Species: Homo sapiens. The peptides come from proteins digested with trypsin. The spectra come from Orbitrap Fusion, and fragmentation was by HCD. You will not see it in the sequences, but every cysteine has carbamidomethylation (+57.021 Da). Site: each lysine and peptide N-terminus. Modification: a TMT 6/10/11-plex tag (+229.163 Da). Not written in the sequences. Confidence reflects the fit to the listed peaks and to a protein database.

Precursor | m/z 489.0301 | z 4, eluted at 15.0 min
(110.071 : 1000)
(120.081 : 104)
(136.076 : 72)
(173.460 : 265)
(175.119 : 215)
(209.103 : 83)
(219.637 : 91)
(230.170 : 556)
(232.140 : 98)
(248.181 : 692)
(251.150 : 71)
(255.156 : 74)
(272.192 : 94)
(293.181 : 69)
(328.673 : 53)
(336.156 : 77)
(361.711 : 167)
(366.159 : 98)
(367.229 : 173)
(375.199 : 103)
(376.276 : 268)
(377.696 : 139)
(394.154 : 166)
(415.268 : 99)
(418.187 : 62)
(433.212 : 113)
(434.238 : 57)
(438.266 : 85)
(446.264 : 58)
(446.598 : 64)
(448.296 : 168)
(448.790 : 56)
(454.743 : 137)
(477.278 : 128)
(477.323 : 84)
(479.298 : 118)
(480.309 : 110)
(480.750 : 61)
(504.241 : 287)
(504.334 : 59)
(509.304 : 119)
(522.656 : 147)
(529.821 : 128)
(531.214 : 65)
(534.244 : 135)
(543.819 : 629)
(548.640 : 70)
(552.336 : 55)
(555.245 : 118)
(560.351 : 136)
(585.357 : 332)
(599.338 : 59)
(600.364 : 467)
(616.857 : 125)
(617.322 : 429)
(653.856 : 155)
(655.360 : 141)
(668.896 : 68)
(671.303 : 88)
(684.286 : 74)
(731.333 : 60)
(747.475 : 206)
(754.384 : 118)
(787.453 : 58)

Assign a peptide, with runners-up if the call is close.
NKQQELHLEAER
Confidence: 99%

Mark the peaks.
immonium H at 110.071 | b5^2 at 543.819 | cleaved tag at 230.170 | b6^2 at 600.364 | y5 at 617.322 | y4 at 504.241 | y1 at 175.119 | y6^2 at 377.696 | y6 at 754.384 | b4^2 at 479.298 | y3 at 375.199 | b3^2 at 415.268 | b7^2 at 668.896 | b7^3 iso1 at 446.598 | b7^3 at 446.264 | y7^2 at 434.238

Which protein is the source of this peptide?
Coiled-coil domain-containing protein 150 (CCDC150, Q8NCX0), residues 972 to 983.